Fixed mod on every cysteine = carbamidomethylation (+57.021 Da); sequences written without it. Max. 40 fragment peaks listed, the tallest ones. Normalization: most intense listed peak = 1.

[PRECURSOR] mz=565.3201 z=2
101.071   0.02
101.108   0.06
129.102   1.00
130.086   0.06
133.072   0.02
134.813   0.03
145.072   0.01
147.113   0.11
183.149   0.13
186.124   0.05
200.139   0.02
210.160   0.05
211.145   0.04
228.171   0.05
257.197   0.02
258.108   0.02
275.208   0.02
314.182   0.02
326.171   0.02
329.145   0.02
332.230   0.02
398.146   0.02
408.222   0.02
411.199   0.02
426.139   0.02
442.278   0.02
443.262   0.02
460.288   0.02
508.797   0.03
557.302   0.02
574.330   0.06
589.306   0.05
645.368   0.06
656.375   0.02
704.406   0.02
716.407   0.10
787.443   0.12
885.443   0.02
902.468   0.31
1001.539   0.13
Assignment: KVDAAANQGKK [almost certain, 99%]
Chemical formula: C47H84N16O16; Intensity explained: 86%; Cleavages seen: 10 of 10; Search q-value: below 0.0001; Protein: Ribosome-binding protein 1 (Rrbp1, Q99PL5); Location: 792-802; Observed mass: 1128.626 Da; Residues whose order the peaks leave open: none
Identified fragments:
147.113,y_1
275.208,y_2
332.230,y_3
460.288,y_4
574.330,y_5
645.368,y_6
716.407,y_7
787.443,y_8
902.468,y_9
1001.539,y_10
228.171,b_2
129.102,y_1-H2O
130.086,y_1-NH3
257.197,y_2-H2O
442.278,y_4-H2O
443.262,y_4-NH3
557.302,y_5-NH3
885.443,y_9-NH3
210.160,b_2-H2O
211.145,b_2-NH3
326.171,b_3-NH3
101.108,a_1
186.124,internal GK
258.108,internal DAA
314.182,internal QGK
329.145,internal DAAA
101.071,Imm-Q

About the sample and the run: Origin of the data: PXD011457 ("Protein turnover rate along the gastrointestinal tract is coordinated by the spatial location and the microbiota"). The sample was taken from Mus musculus. Sample conditions: fraction: SAX fraction pH 11. For digestion, trypsin was used. For these spectra the fragmentation method was HCD.